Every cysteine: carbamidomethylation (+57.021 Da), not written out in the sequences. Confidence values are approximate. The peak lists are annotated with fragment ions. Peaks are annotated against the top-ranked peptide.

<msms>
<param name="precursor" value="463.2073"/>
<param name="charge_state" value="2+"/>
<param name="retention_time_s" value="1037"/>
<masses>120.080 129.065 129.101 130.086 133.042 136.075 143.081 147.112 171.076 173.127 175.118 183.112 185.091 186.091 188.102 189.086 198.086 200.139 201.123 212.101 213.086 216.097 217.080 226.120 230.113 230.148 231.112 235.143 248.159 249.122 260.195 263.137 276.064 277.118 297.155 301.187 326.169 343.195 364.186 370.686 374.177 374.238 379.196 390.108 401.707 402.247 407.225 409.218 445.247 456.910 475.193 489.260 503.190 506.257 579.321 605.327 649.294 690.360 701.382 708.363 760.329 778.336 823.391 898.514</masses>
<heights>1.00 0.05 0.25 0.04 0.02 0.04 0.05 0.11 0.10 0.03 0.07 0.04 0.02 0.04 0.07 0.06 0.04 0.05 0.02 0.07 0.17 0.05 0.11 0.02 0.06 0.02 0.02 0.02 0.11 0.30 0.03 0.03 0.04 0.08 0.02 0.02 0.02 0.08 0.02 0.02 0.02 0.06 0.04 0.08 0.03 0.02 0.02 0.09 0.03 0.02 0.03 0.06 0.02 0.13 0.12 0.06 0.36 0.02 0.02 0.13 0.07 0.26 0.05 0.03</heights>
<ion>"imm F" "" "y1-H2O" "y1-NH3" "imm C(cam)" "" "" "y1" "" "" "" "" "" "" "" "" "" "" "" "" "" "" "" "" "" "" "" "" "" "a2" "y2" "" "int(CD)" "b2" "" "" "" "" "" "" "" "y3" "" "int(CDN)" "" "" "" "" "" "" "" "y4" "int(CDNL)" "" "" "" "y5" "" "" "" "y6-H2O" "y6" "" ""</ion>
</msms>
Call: FECDNLK (confidence 99%)
Chemical formula: C39H60N10O14S
Monoisotopic mass: 924.4011 Da
Mass error: -1.2 ppm
Explained intensity: 53%
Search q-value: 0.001
Protein: DNA mismatch repair proteins mutS family domain-containing protein (msh-2, Q9TXR4)
Position in protein: 478-484
Measured neutral mass: 924.400 Da
Order not shown by the fragments: none

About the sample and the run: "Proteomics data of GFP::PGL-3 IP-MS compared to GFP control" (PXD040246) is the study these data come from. Sample: Caenorhabditis elegans. Sample conditions: material: embryos; treatment: heat stress (26 °C); extract: GFP-Trap immunoprecipitation. The sample was digested using trypsin. Acquisition details: instrument Orbitrap Exploris 480, fragmentation HCD.